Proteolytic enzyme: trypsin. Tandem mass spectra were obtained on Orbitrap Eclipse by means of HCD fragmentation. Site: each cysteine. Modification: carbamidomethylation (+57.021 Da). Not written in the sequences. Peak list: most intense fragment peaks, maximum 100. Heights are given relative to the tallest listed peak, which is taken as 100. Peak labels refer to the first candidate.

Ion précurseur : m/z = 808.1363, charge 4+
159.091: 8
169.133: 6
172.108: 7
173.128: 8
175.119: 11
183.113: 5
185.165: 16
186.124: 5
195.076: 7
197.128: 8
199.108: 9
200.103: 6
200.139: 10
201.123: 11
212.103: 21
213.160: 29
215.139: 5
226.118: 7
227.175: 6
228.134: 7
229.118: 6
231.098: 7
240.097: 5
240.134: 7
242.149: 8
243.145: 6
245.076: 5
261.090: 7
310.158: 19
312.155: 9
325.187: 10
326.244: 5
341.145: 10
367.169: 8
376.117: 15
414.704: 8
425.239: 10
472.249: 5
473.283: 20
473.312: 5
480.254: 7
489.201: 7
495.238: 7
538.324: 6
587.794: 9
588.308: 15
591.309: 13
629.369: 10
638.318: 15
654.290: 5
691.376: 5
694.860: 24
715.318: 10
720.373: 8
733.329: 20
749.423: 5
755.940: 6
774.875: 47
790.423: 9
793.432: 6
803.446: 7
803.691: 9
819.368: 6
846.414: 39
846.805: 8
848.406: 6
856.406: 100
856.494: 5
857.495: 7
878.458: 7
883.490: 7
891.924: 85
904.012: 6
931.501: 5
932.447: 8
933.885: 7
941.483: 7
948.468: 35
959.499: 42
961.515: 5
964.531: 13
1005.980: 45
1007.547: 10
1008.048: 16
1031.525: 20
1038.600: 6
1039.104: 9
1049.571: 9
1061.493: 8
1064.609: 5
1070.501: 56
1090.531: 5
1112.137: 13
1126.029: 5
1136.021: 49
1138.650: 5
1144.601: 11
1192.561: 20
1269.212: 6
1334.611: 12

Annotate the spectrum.
* 175.119 = y1
* 197.128 = TL-H2O internal
* 200.139 = KA internal
* 201.123 = DL-CO internal
* 215.139 = TL internal
* 226.118 = b2-NH3
* 227.175 = LL internal
* 229.118 = DL internal
* 242.149 = QL internal
* 243.145 = b2
* 245.076 = ED internal
* 261.090 = ME internal
* 367.169 = b7 2+
* 376.117 = MED internal
* 414.704 = b8-H2O 2+
* 472.249 = b5
* 473.283 = y4
* 480.254 = b9 2+
* 489.201 = LMED internal
* 587.794 = y10 2+
* 588.308 = y5
* 638.318 = y11 2+
* 694.860 = y12 2+
* 715.318 = b7-H2O
* 733.329 = b7
* 774.875 = y13 2+
* 846.414 = b8
* 856.406 = y14 2+
* 891.924 = y15 2+
* 931.501 = a9
* 941.483 = b9-H2O
* 948.468 = y16 2+
* 959.499 = b9
* 1005.980 = y17 2+
* 1061.493 = y18-H2O 2+
* 1070.501 = y18 2+
* 1090.531 = b10
* 1136.021 = y19 2+
* 1192.561 = y20 2+
* 1334.611 = b12

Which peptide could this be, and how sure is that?
NKASACTLLMEDLAYCLTSEVRDDGQLR - 0.99

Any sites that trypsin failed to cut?
2 found, after K2 and R22.

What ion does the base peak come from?
The peak at m/z 856.406 is y14 2+: the last 14 residues (YCLTSEVRDDGQLR), charge 2+.

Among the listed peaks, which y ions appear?
y1, y4, y5, y10, y11, y12, y13, y14, y15, y16, y17, y18, y19 and y20.